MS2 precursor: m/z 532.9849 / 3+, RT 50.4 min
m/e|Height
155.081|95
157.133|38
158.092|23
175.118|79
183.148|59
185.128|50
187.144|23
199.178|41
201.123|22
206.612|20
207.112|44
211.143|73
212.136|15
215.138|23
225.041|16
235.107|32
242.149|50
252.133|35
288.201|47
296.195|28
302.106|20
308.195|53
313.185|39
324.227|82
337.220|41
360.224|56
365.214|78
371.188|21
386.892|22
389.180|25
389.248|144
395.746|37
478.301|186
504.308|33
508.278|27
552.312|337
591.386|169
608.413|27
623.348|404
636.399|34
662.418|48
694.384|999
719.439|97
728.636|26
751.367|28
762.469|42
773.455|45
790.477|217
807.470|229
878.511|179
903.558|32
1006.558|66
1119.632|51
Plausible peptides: {"GPPLLLQAIAAYTLR": "firm"}
Molecular formula: C75H125N19O19
Calculated mass: 1595.9399 Da
Precursor error: -4.4 ppm
Explained intensity: 89%
Bonds covered: 13 of 14
Measured neutral mass: 1595.933 Da
Order taken from the database: G1-P2
Fragment matches:
* 175.12 = y1
* 288.20 = y2
* 389.25 = y3
* 552.31 = y4
* 623.35 = y5
* 694.38 = y6
* 807.47 = y7
* 878.51 = y8
* 1006.56 = y9
* 1119.63 = y10
* 155.08 = b2
* 252.13 = b3
* 365.21 = b4
* 478.30 = b5
* 591.39 = b6
* 719.44 = b7
* 790.48 = b8
* 903.56 = b9
* 158.09 = y1-NH3
* 773.46 = b8-NH3
* 337.22 = a4
* 157.13 = int. AI-CO
* 183.15 = int. PL-CO
* 185.13 = int. AI
* 187.14 = int. TL-CO
* 207.11 = int. AY-CO
* 211.14 = int. PL
* 215.14 = int. TL
* 235.11 = int. AY
* 242.15 = int. LQ
* 308.20 = int. PPL
* 313.19 = int. LQA
* 324.23 = int. PLL
* 662.42 = int. PPLLLQ

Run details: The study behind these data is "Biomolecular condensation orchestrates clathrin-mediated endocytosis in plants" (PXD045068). The sample comes from Arabidopsis thaliana. The sample: strain: PSB-D; material: cell suspension culture. Digestion of the proteins employed trypsin. For these measurements the instrument was Q Exactive.